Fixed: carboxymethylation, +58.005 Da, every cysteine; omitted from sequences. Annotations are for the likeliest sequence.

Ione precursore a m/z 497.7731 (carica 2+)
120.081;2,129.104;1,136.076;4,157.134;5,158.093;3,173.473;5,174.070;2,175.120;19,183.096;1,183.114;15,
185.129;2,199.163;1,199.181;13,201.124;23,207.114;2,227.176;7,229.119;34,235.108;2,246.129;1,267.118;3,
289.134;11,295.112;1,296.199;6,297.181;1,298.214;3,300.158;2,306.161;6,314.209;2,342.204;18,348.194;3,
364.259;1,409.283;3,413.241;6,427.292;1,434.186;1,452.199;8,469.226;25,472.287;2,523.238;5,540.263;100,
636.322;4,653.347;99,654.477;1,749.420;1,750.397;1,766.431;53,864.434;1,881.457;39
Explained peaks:
mz,ion
136.076,imm(Y)
157.134,internal LA-CO
158.093,y1-NH3
175.120,y1
185.129,internal LA
199.181,internal IL-CO
201.124,a2
207.114,internal AY-CO
227.176,internal IL
229.119,b2
235.108,internal AY
267.118,internal YM-CO
289.134,y2-NH3
295.112,internal YM
298.214,internal ILA
306.161,y2
314.209,a3
342.204,b3
348.194,internal LAY
413.241,internal DILA
452.199,y3-NH3
469.226,y3
523.238,y4-NH3
540.263,y4
636.322,y5-NH3
653.347,y5
766.431,y6
864.434,y7-NH3
881.457,y7
What it could be:
#1 LDILAYMR	confident, 99%
Monoisotopic mass: 993.5317 Da; Mass error: -0.1 ppm; Intensity explained: 91%; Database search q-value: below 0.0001; Order not shown by the fragments: none

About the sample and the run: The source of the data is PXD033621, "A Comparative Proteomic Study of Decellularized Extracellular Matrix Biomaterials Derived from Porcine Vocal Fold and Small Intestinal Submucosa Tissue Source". Organism: Sus scrofa. The sample: material: vocal fold; treatment: decellularized. Enzyme used for proteolysis: trypsin. The spectra were recorded on Orbitrap Fusion.